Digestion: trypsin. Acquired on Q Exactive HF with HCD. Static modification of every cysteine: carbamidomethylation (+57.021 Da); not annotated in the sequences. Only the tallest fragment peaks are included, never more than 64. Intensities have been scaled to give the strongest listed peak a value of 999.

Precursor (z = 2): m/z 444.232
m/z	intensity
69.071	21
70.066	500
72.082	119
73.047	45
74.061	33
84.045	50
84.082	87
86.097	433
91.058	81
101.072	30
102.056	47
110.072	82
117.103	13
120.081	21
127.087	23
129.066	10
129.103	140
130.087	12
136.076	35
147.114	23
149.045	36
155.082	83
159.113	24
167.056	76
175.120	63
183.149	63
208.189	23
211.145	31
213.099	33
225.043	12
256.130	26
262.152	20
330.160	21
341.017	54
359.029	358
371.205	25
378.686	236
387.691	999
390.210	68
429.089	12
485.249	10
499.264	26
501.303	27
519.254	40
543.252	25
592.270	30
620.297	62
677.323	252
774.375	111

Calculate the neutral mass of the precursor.
(m/z − 1.00728) × 2 = 886.449 Da.

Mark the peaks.
175.12 y1 | 262.15 y2 | 390.21 y3 | 519.25 y4 | 620.30 y5 | 677.32 y6 | 774.38 y7 | 387.69 y7(2+) | 211.15 b2 | 330.16 y6-H2O(2+) | 378.69 y7-H2O(2+) | 183.15 a2 | 127.09 internal-PG-CO | 155.08 internal-PG | 256.13 internal-PGT | 70.07 immonium P | 74.06 immonium T | 84.05 immonium E-H2O | 86.10 immonium L/I | 101.07 immonium Q | 102.06 immonium E

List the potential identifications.
IPGTEQSR
Reliability: almost certain

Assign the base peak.
The identity of the m/z 387.691 peak is y7(2+): the last 7 residues (PGTEQSR), charge 2+.